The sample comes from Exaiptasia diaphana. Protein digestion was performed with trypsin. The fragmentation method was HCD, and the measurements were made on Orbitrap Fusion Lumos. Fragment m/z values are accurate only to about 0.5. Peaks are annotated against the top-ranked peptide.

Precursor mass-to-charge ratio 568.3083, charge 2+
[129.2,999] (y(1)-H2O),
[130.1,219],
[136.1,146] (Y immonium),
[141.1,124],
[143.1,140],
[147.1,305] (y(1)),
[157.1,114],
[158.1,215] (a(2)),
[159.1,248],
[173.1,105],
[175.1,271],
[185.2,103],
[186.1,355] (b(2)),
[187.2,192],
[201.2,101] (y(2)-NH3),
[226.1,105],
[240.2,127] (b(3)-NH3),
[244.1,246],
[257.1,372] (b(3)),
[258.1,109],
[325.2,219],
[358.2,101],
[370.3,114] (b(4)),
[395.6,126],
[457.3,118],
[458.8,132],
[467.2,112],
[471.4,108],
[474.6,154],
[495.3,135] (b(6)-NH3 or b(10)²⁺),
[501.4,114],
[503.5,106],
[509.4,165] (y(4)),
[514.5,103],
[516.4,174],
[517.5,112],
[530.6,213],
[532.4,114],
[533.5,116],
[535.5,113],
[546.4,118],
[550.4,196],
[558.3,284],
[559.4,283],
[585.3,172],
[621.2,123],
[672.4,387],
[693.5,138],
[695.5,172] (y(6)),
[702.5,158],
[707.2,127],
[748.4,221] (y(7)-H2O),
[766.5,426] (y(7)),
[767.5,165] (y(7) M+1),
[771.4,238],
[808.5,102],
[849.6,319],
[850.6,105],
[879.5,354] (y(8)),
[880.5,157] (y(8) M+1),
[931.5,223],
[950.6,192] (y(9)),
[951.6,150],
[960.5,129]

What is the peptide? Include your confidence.
#1 NAALAADYKAK | 99%

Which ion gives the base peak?
The ion at m/z 129.2 is y(1)-H2O, corresponding to the last residue (K), charge 1+ after loss of water.

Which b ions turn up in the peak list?
b2, b3 and b4.